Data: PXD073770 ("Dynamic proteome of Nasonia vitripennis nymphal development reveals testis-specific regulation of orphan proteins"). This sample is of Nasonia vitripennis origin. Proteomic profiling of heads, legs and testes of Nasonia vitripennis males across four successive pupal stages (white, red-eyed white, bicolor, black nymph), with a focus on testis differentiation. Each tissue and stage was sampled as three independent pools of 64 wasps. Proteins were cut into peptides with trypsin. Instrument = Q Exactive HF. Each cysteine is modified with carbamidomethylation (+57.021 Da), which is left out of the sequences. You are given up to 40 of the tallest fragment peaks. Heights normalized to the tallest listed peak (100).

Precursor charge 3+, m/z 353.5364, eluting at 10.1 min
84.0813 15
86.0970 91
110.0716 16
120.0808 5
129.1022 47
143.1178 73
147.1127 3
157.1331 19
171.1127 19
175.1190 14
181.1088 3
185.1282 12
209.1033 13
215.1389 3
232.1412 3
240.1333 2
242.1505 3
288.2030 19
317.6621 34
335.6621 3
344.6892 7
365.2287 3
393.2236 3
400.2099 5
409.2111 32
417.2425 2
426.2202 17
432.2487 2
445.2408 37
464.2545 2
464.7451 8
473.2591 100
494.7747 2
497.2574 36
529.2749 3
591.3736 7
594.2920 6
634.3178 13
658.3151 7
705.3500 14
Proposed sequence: IKERDEIR
Assignment confidence: 99%
Precursor error: -0.6 ppm | Matched intensity: 42% | Bond coverage: 6 of 7 | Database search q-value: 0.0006 | Source protein: Large ribosomal subunit protein uL30 (100122272, A0A7M7QV56) | Observed mass: 1057.587 Da
Peak annotations: 473.2591 = y7++; 86.0970 = imm L/I; 409.2111 = y6++; 288.2030 = y2; 84.0813 = imm K-NH3; 175.1190 = y1; 464.7451 = y7-NH3++; 344.6892 = y5++; 400.2099 = y6-H2O++; 529.2749 = int(KERD); 417.2425 = y3; 464.2545 = y7-H2O++